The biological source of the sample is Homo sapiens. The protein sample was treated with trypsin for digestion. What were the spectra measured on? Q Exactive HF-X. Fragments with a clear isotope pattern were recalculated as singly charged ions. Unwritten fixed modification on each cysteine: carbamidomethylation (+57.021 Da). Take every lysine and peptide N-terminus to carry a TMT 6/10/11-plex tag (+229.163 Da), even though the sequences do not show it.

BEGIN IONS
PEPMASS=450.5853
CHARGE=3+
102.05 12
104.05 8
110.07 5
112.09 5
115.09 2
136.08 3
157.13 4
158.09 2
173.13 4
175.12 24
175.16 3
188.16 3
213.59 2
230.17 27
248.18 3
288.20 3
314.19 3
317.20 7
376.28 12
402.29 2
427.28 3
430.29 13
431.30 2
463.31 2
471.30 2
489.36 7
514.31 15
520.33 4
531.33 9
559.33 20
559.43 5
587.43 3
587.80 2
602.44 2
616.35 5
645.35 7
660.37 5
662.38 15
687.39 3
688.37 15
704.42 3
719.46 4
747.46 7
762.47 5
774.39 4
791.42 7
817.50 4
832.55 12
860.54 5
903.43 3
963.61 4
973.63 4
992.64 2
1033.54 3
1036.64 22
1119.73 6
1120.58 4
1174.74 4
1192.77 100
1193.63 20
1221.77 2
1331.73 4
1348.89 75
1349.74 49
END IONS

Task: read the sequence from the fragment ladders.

Precursor (3+) at m/z 450.5853: neutral mass 1348.734 Da.

For the y series, read from the C-terminus and start from water plus a proton (19.018):
y1 175.12: +156.10 = R
y(n) 531.33: +356.21 = an unassigned stretch
y(n) 662.38: +131.05 = M
y(n) 791.42: +129.04 = E
y(n) 1033.54: +242.12 = a gap, perhaps E + L/I, or N + Q
Subtracting the last y ion from MH+: 316.20 = S with the terminal +229.16

b ions, from the N-terminus, starting at a proton (1.007):
b1 317.20: +316.19 = S with the terminal +229.16
b2 430.29: +113.09 = L/I
b3 559.33: +129.04 = E
b4 688.37: +129.04 = E

Sequence with mass gaps: SLEEM<gap 356.21>R. L stands for leucine or isoleucine, which have the same mass.

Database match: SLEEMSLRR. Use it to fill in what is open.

356.21 = SLR (calculated 356.217)
Calculated mass 1348.734 Da; observed 1348.734 Da.

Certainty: confident
Peak labels:
175.12  y1
531.33  y4
662.38  y5
791.42  y6
1033.54  y8
317.20  b1
430.29  b2
559.33  b3
688.37  b4
158.09  y1-17
314.19  y2-17
427.28  y3-17
514.31  y4-17
645.35  y5-17
774.39  y6-17
903.43  y7-17
402.29  a2
660.37  a4
1349.74  parent
102.05  imm. E
104.05  imm. M
112.09  imm. R-17
230.17  intact tag